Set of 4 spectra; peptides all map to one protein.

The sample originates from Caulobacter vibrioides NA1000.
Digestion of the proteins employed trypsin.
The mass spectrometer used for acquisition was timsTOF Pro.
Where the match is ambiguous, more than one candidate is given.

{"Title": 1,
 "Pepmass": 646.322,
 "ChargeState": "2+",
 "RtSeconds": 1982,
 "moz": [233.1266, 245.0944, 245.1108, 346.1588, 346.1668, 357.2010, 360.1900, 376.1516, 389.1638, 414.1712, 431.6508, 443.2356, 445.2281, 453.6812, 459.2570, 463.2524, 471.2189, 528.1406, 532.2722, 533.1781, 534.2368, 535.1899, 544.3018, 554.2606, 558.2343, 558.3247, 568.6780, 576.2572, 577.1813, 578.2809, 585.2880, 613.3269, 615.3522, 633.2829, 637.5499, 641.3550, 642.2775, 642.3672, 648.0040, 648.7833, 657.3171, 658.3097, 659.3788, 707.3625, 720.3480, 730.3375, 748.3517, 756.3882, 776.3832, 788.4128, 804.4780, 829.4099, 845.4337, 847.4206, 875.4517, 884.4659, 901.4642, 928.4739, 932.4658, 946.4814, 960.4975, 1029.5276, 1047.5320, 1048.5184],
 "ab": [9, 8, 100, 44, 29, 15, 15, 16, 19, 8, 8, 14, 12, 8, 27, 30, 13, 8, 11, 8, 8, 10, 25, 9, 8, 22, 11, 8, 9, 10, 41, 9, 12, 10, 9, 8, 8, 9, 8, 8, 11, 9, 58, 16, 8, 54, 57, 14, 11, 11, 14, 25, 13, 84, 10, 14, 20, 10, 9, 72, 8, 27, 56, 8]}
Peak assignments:
y2 +PE 245.1108
y3 +T 346.1588
y4 +V 445.2281
y5 +V 544.3018
y6 +Y 707.3625
b4 389.1638
b6 +PV 585.2880
b7 +Y 748.3517
b8 +V 847.4206
b9 +V 946.4814
b10 +T 1047.5320
y7-H2O 788.4128
b7-H2O 730.3375
b8-H2O 829.4099
b9-H2O 928.4739
b10-H2O 1029.5276
internal PVY 360.1900
internal PVYV 459.2570
internal YVVT 463.2524
internal PVYVV 558.3247
internal PVYVVT 659.3788
Assignment: TASEPVYVVTPE [high]

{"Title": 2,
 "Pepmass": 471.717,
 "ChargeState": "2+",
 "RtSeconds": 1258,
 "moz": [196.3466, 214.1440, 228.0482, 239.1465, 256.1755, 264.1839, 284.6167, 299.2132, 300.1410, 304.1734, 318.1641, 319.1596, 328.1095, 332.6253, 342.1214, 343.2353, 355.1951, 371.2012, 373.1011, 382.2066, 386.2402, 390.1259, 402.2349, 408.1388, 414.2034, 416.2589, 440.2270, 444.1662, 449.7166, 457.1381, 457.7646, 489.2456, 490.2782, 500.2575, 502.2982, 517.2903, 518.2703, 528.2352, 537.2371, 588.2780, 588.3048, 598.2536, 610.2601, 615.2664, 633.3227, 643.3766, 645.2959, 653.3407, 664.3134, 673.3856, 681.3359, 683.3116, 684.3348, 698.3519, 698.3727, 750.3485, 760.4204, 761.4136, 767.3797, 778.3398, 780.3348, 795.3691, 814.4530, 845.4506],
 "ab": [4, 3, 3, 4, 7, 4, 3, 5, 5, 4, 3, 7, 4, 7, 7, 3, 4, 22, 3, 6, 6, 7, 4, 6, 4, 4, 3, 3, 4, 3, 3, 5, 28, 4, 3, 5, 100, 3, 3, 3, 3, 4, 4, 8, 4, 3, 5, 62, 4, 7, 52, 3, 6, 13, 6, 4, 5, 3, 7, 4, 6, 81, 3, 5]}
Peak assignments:
b2 +VR 256.1755
b3 +D 371.2012
b4 +F 518.2703
b5 +Y 681.3359
b6 +N 795.3691
y3-NH3 408.1388
b2-NH3 239.1465
b4-H2O 500.2575
b5-NH3 664.3134
b6-NH3 778.3398
a4 490.2782
a5 653.3407
a6 767.3797
Assignment: VRDFYNE [fairly high]

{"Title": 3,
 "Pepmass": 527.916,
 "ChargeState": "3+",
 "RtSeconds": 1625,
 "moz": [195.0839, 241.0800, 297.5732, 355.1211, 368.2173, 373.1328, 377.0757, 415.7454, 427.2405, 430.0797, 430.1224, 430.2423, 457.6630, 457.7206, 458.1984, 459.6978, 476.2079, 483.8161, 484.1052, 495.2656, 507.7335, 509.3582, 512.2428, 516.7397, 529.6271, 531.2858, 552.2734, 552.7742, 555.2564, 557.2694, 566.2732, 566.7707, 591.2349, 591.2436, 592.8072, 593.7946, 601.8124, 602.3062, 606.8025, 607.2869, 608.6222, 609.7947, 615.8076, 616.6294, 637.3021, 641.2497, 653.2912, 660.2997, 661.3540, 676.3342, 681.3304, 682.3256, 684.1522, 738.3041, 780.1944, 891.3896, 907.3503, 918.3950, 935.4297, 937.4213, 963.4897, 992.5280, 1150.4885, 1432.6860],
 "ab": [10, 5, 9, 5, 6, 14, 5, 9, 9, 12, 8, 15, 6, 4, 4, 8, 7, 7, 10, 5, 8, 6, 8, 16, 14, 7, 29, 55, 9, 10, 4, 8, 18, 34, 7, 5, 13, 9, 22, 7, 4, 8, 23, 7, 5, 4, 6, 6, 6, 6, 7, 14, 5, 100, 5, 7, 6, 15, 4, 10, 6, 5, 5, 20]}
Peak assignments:
b3 +QED 373.1328
b9^2 516.7397
b10^2 +V 566.2732
b11^2 +V 615.8076
b12^2 +M 681.3304
b13 +A 1432.6860
b2-NH3 241.0800
b3-H2O 355.1211
b8-NH3 918.3950
b8-NH3^2 459.6978
b9-H2O^2 507.7335
b10-H2O^2 557.2694
b11-H2O^2 606.8025
Assignment: QEDPKAEHPVVMAM [high]

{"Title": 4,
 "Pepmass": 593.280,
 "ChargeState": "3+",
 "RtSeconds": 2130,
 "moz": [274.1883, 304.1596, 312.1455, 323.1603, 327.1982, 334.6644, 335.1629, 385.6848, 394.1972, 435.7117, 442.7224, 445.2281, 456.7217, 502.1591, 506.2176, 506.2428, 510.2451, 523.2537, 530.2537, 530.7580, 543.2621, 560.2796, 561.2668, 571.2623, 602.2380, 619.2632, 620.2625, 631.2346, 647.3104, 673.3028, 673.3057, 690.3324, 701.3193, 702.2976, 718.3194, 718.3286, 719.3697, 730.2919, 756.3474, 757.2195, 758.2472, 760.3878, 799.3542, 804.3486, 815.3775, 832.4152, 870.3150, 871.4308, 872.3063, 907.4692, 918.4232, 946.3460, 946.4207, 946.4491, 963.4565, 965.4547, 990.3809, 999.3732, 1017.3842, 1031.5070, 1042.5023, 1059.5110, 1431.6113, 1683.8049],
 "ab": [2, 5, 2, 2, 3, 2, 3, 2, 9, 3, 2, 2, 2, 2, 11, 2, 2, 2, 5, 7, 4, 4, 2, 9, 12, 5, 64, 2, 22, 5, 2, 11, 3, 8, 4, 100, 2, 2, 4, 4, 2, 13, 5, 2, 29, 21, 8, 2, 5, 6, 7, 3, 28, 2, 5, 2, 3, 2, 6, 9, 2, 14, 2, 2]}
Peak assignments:
y2 +ER 304.1596
y4 +SD 506.2176
y5 +N 620.2625
y7 +IV 832.4152
y8 +M 963.4565
y9^2 +P 530.7580
b5 571.2623
b6 +F 718.3286
b7 +P 815.3775
b8 +M 946.4207
b9 +I 1059.5110
b9^2 530.2537
y6-H2O 701.3193
y6-NH3 702.2976
a5 543.2621
a6 690.3324
a8 918.4232
a9 1031.5070
Assignment: VGHNYFPMIVNSDER [high]

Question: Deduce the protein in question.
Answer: Membrane alanine aminopeptidase (CCNA_01202, A0A0H3C5Y0).

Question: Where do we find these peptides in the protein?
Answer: TASEPVYVVTPE (295-306), QEDPKAEHPVVMAM (349-362), VGHNYFPMIVNSDER (449-463), VRDFYNE (644-650).

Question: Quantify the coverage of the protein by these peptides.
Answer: Coverage by residue: 48 of 807 (6%).